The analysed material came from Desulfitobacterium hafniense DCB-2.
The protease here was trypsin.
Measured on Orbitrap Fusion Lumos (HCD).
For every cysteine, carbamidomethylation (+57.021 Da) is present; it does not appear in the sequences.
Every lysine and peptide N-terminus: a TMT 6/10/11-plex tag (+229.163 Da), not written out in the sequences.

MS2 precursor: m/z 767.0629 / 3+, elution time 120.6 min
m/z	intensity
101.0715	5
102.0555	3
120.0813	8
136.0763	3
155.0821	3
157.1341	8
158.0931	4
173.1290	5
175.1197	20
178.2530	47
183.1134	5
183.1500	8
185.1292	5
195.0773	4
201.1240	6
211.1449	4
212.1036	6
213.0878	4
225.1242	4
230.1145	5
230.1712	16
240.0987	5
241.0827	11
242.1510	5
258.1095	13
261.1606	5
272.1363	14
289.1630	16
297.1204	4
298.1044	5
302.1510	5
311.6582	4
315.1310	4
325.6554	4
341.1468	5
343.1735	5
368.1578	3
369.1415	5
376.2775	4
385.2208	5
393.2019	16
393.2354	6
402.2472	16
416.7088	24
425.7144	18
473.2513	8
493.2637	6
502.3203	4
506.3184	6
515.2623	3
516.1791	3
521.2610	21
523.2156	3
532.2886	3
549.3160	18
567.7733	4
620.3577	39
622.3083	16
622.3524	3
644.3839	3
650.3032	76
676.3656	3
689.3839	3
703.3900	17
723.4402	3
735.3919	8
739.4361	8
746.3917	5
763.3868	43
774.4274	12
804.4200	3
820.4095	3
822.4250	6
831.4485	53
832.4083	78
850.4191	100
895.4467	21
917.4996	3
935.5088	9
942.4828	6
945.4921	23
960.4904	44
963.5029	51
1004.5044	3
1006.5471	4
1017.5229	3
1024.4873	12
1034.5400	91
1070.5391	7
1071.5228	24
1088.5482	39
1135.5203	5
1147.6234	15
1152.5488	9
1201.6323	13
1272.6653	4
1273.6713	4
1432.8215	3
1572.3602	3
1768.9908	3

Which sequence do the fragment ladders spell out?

Precursor (3+) at m/z 767.0629: neutral mass 2298.167 Da.

y ladder as read from the C-terminus, with water plus a proton (19.018) as the base:
y1 175.1197: +156.1019 = R
y2 289.1630: +114.0433 = N
y3 402.2472: +113.0842 = L/I
y4 549.3160: +147.0688 = F
y5 620.3577: +71.0417 = A
y ion 895.4467: +275.0890 = a gap that fits M(+15.99) + Q (order open)
y ion 1024.4873: +129.0406 = E
y ion 1152.5488: +128.0615 = Q
MH+ exceeds the last y ion by 1146.63, corresponding to a gap, left open

b series, read from the N-terminus, starting from a proton (1.007):
b1 393.2019: +392.1946 = M(+31.99) with the terminal +229.16
b2 521.2610: +128.0591 = Q
b3 650.3032: +129.0422 = E
b4 763.3868: +113.0836 = L/I
b5 850.4191: +87.0323 = S
b6 963.5029: +113.0838 = L/I
b7 1034.5400: +71.0371 = A
b8 1147.6234: +113.0834 = L/I

The steps fix M[Dioxidation]QELSLALQE{275.0890}AFLNR, where a mass stands for residues that they leave open. L = Leu or Ile.

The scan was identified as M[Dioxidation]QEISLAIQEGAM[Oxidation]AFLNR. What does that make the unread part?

275.0890 = GAM[Oxidation] (calculated 275.094)
Total: 2298.155 Da calculated, 2298.167 Da from the precursor.

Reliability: good
Peak assignments:
850.4191,b5
1034.5400,b7
832.4083,b5-H2O
650.3032,b3
831.4485,y8-CH4SO
963.5029,b6
960.4904,y9-CH4SO
763.3868,b4
1088.5482,y10-CH4SO
620.3577,y5
945.4921,b6-H2O
521.2610,b2
895.4467,y8
175.1197,y1
549.3160,y4
703.3900,y6-CH4SO
289.1630,y2
230.1712,tag ion
402.2472,y3
622.3083,a3
393.2019,b1
1147.6234,b8
272.1363,y2-NH3
258.1095,internal QE
1201.6323,y11-CH4SO
1024.4873,y9
774.4274,y7-CH4SO
1152.5488,y10
935.5088,a6
735.3919,a4
120.0813,immonium F
157.1341,internal LA-CO
822.4250,a5
201.1240,internal IS
493.2637,a2
240.0987,internal QE-H2O
242.1510,internal IQ
183.1134,internal IS-H2O
1135.5203,y10-NH3
173.1290,internal IS-CO
101.0715,immonium Q
230.1145,internal QE-CO
261.1606,internal FL
185.1292,internal LA
385.2208,y3-NH3
315.1310,internal QEG
1006.5471,a7
567.7733,y10-H2O^2
297.1204,internal QEG-H2O
1273.6713,y12-CH4SO isotope
1272.6653,y12-CH4SO
158.0931,y1-NH3
102.0555,immonium E
1017.5229,b7-NH3
532.2886,y4-NH3